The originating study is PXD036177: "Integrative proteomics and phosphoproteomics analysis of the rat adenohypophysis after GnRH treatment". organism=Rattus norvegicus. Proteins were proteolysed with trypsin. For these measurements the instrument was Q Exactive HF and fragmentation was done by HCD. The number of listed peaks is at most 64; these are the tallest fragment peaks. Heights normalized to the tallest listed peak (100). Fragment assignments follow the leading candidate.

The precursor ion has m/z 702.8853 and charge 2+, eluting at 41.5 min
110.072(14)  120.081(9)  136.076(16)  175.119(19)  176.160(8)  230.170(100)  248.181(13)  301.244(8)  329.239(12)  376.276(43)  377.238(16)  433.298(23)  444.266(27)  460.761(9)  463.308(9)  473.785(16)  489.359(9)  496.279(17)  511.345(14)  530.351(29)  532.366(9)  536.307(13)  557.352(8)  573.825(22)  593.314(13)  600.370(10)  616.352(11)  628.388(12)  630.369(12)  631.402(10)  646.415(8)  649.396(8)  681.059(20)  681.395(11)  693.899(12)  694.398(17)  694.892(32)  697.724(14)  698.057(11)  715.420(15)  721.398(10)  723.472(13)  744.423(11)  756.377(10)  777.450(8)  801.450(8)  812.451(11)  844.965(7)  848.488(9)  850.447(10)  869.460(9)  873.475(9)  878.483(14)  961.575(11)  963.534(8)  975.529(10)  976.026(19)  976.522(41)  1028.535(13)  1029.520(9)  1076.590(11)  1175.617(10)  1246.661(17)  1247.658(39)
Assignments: 376.276 = y1 +K(tmt) | 536.307 = y2 +C(cam) | 649.396 = y3 +L | 812.451 = y4 +Y | 1028.535 = y6 +SE | 377.238 = b1 +(tmt)-F | 593.314 = b3 +SE | 756.377 = b4 +Y | 869.460 = b5 +L | 120.081 = imm(F) | 136.076 = imm(Y) | 230.170 = tag ion
Possible sequences:
* (tmt)-FSEYLC(cam)K(tmt) | 0.99
Calculated monoisotopic mass: 1403.7525 Da
Matched intensity: 26%
Bonds covered: 5 of 6
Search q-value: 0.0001
Measured neutral mass: 1403.756 Da